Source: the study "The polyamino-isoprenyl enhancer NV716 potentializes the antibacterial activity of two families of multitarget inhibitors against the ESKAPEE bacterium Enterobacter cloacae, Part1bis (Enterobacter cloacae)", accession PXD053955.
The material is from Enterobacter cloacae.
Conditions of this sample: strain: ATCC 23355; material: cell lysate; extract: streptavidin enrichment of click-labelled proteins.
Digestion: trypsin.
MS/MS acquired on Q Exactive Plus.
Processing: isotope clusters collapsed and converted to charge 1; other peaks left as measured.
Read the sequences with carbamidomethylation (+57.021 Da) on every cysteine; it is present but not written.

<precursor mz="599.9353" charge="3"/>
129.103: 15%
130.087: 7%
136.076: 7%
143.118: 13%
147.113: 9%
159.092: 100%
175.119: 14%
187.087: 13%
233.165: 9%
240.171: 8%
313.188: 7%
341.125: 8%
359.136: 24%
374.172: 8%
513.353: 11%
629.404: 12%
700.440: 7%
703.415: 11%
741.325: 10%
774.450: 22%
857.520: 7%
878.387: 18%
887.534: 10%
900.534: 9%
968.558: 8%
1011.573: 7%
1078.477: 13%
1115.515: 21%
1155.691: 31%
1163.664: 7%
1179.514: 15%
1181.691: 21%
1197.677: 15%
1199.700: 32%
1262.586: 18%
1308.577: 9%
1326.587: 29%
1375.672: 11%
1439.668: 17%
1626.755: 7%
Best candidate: DGWLFTAEHTQSM[Oxidation]MK - 0.50 or DGWLFTAEHTQSMM[Oxidation]K - 0.45
Positional isomers that this scan does not fully resolve.
Protein match: Maltoporin (lamB, A0AAW6NPT5) | Residues: 240-254 | Taxon: Enterobacter cloacae
Interpreted peaks, assuming the first:
m/z 129.103: y1-H2O
m/z 130.087: y1-NH3
m/z 147.113: y1
m/z 159.092: imm. W
m/z 341.125: b3-H2O
m/z 359.136: b3
m/z 741.325: y6
m/z 878.387: y7
m/z 1078.477: y9
m/z 1115.515: y10-CH4SO
m/z 1179.514: y10
m/z 1262.586: y11-CH4SO
m/z 1308.577: y11-H2O
m/z 1326.587: y11
m/z 1375.672: y12-CH4SO
m/z 1439.668: y12